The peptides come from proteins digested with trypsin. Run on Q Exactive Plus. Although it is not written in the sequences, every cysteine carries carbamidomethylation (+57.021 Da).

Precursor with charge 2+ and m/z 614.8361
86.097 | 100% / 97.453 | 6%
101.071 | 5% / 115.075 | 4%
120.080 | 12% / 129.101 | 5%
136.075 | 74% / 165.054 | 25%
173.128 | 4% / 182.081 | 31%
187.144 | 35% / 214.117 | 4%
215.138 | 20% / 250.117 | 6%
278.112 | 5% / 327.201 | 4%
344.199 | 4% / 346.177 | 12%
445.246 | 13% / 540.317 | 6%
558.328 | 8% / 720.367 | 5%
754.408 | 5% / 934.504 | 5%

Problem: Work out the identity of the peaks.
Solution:
- imm(L/I), 86.097
- imm(Y), 136.075
- y1, 182.081
- a2, 187.144
- int VN, 214.117
- b2, 215.138
- int NY-CO, 250.117
- int NY, 278.112
- int LVN, 327.201
- int LMV, 344.199
- b3, 346.177
- b4, 445.246
- b5-H2O, 540.317
- b5, 558.328
- b7-NH3, 754.408
- b8, 934.504

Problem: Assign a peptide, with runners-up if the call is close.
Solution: TLMVLVNYIY
Conf.: 99%

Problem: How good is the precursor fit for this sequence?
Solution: The calculated value is m/z 614.8359, and the resulting error is +0.3 ppm.